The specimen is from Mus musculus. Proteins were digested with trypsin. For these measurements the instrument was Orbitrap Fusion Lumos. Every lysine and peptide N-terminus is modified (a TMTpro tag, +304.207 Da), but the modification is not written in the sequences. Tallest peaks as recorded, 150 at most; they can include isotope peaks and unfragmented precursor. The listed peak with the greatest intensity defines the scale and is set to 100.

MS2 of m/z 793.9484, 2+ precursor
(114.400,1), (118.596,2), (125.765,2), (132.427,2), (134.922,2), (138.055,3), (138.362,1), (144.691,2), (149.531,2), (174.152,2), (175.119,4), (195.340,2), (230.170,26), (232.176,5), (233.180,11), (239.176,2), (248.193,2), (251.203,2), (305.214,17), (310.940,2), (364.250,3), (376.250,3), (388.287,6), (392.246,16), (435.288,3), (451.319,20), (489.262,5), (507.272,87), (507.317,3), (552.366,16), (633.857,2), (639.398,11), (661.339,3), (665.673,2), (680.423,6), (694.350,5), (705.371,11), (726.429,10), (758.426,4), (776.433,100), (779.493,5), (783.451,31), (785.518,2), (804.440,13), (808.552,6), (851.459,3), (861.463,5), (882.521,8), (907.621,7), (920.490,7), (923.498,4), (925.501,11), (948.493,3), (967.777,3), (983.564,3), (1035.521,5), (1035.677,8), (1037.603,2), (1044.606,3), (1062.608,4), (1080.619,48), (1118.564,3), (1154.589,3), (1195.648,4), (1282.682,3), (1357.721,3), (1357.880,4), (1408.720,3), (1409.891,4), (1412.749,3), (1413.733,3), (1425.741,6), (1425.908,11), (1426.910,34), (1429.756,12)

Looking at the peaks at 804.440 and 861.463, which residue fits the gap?
The distance between the peaks is 57.023, which fits the residue mass of glycine (G), 57.021.

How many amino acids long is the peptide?
Peptide length = 10 residues.

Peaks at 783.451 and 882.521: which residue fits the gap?
A gap of 99.070 fits valine (V), residue mass 99.068.

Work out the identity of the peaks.
y1 = 451.319, y2 = 552.366, y3 = 639.398, y4 = 726.429, y5 = 783.451, y6 = 882.521, y7 = 983.564, y8 = 1080.619, y9 = 1195.648, b1 = 392.246, b2 = 507.272, b4 = 705.371, b5 = 804.440, b6 = 861.463, b7 = 948.493, b8 = 1035.521, y8-H2O = 1062.608, b2-H2O = 489.262, b9-H2O = 1118.564, a1 = 364.250, whole tag = 305.214

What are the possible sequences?
SDPTVGSSTK
Estimated probability: 99%

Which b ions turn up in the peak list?
b1, b2, b4, b5, b6, b7 and b8.

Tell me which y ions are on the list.
y1, y2, y3, y4, y5, y6, y7, y8 and y9.